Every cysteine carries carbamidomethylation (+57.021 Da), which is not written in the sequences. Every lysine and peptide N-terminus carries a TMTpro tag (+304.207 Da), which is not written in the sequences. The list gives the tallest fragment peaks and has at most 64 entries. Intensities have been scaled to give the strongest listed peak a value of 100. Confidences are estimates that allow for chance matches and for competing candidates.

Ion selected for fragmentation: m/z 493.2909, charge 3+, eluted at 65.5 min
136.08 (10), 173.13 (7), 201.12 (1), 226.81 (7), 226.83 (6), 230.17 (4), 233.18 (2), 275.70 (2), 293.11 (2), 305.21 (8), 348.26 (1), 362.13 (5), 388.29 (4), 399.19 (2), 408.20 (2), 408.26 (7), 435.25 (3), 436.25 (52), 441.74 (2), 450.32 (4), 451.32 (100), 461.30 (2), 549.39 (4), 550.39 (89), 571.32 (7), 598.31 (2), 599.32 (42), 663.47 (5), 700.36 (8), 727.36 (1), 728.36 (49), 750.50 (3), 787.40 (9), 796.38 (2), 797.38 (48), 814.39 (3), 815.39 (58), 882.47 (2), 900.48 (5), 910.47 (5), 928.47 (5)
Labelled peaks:
451.32  y1 +K
550.39  y2 +V
275.70  y2²⁺
663.47  y3 +I
750.50  y4 +S
436.25  b1 +M
599.32  b2 +Y
728.36  b3 +E
815.39  b4 +S
928.47  b5 +I
797.38  b4-H2O
910.47  b5-H2O
408.26  a1
571.32  a2
700.36  a3
787.40  a4
900.48  a5
173.13  internal SI-CO
201.12  internal SI
293.11  internal YE
136.08  immonium Y
305.21  intact tag
Peptide matches:
1. MYESIVK	confident, 99%
PTMs: only the fixed ones
Chemical formula: C55[13C]14H114N10[15N]4O18S
Calculated mass: 1476.8507 Da
Precursor mass error: +0.1 ppm
Matched intensity: 90%
Cleavages seen: 6 of 6
From protein: DNA-directed RNA polymerase subunit beta (rpoB, Q6MJ09)
Location: 1341-1347
Organism: Bdellovibrio bacteriovorus
Order not fixed by the main ion series: none

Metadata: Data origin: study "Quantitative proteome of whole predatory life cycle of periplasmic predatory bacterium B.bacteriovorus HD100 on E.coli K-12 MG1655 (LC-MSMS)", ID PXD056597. The sample was taken from Bdellovibrio bacteriovorus HD100. Conditions of this sample: strain: HD100 and K-12 MG1655; material: cell pellet; genotype: wild type; medium: Ca/HEPES buffer. Protease: trypsin. The spectra were recorded on Orbitrap Fusion Lumos.